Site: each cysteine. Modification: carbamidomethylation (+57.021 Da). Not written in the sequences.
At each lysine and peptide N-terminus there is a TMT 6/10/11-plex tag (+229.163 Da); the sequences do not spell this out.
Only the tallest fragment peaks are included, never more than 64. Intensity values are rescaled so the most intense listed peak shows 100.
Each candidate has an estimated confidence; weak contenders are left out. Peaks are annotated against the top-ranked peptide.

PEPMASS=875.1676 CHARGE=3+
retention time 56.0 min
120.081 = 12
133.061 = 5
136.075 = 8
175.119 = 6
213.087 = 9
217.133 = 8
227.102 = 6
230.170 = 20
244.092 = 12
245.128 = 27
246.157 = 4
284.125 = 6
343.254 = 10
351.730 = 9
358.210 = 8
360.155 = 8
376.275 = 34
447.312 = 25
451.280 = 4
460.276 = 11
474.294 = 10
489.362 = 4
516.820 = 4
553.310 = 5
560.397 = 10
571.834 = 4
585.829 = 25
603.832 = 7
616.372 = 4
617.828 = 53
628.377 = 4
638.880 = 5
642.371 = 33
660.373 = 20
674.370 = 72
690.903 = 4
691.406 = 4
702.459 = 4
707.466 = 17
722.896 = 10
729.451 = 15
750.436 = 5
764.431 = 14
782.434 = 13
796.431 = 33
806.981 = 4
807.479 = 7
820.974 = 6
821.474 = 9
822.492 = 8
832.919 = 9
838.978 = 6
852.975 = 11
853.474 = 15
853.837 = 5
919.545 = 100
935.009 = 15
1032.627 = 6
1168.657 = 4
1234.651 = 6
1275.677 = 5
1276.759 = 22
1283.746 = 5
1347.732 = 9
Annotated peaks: 120.081 is imm(F) | 213.087 is int. PD | 217.133 is int. PF-28 | 230.170 is tag ion | 245.128 is int. PF | 351.730 is b2^2+ | 358.210 is int. LPF | 360.155 is int. PDF | 376.275 is y1 | 447.312 is y2 | 451.280 is b4^2+ | 460.276 is y6^2+ | 516.820 is y7^2+ | 553.310 is b6^2+ | 560.397 is y3 | 617.828 is b7^2+ | 638.880 is y9^2+ | 674.370 is b8^2+ | 702.459 is b2 | 707.466 is y4 | 722.896 is b9^2+ | 796.431 is b10^2+ | 822.492 is y5 | 852.975 is b11^2+ | 853.474 is b11^2+ isotope | 853.837 is parent-64^3+ | 919.545 is y6 | 1032.627 is y7 | 1234.651 is b7 | 1276.759 is y9 | 1347.732 is b8
Proposed peptide: KDAQGM[Oxidation]ELPFIPDFLAK [high, 99%]
PTMs: oxidation on M6
Chemical formula: C113[13C]12H198N23[15N]3O32S
Explained intensity: 66%
Bond coverage: 13 of 16
Measured neutral mass: 2622.481 Da
Order taken from the database: K1-D2, A3-Q4, G5-M6

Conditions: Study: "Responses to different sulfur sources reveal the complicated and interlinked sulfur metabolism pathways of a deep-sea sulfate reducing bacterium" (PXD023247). Biological source: Oceanidesulfovibrio marinus. The digest was prepared with trypsin. Instrument = Q Exactive Plus; fragmentation = HCD.